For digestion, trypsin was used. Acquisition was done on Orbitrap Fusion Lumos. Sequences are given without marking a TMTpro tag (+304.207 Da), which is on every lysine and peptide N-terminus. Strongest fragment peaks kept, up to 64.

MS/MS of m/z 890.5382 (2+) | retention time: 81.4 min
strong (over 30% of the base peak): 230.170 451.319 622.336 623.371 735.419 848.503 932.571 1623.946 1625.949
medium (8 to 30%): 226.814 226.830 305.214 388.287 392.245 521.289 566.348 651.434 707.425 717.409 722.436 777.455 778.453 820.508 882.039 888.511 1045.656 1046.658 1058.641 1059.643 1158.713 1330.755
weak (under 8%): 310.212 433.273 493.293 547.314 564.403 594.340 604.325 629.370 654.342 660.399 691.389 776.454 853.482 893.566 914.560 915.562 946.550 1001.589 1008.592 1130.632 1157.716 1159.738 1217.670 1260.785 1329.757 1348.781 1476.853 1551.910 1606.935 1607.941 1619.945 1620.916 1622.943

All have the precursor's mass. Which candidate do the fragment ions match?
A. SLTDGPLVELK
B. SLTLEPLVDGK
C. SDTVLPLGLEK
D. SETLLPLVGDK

Option D: SETLLPLVGDK.

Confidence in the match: 99%
Peak labels:
* 305.21 = cleaved tag
* 310.21 = internal PLV
* 392.25 = b(1)
* 451.32 = y(1)
* 493.29 = a(2)
* 521.29 = b(2)
* 566.35 = y(2)
* 594.34 = a(3)
* 604.33 = b(3)-H2O
* 622.34 = b(3)
* 623.37 = y(3)
* 707.43 = a(4)
* 717.41 = b(4)-H2O
* 722.44 = y(4)
* 735.42 = b(4)
* 820.51 = a(5)
* 848.50 = b(5)
* 914.56 = y(6)-H2O
* 932.57 = y(6)
* 1045.66 = y(7)
* 1046.66 = y(7) iso1
* 1058.64 = b(7)
* 1157.72 = b(8)
* 1329.76 = b(10)